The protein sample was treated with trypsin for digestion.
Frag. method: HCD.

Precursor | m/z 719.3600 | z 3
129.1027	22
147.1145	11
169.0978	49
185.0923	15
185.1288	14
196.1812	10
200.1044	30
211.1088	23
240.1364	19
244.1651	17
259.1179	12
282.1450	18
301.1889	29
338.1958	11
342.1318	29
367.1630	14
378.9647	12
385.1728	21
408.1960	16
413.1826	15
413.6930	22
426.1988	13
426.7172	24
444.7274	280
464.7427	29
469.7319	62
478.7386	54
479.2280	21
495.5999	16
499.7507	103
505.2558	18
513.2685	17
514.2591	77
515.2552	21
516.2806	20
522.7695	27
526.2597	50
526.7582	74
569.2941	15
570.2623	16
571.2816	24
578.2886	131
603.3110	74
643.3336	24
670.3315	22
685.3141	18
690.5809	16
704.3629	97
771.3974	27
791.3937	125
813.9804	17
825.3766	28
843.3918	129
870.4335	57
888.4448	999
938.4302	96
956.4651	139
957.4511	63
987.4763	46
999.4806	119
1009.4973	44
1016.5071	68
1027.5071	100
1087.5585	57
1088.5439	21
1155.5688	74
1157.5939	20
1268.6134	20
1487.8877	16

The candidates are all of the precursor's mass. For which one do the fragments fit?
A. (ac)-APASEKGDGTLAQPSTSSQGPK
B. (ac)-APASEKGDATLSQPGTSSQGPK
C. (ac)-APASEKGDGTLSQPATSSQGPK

Which one? A, (ac)-APASEKGDGTLAQPSTSSQGPK. A count of matched b and y ions gives 14 for A, 8 for B and 9 for C.

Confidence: secure, 99%
Peak assignments: y1-H2O = 129.1027, y1 = 147.1145, PA internal = 169.0978, PS internal = 185.0923, LA internal = 185.1288, AQ internal = 200.1044, b2 = 211.1088, y2 = 244.1651, b3 = 282.1450, y3 = 301.1889, PASE internal = 385.1728, y9^2 = 444.7274, y10-H2O^2 = 499.7507, PASEK internal = 513.2685, y5 = 516.2806, b11-H2O^2 = 526.2597, b11-NH3^2 = 526.7582, y6 = 603.3110, y7 = 704.3629, y8 = 791.3937, y9-H2O = 870.4335, y9 = 888.4448, b10-H2O = 938.4302, y10-NH3 = 999.4806, y10 = 1016.5071, y11 = 1087.5585, b13 = 1268.6134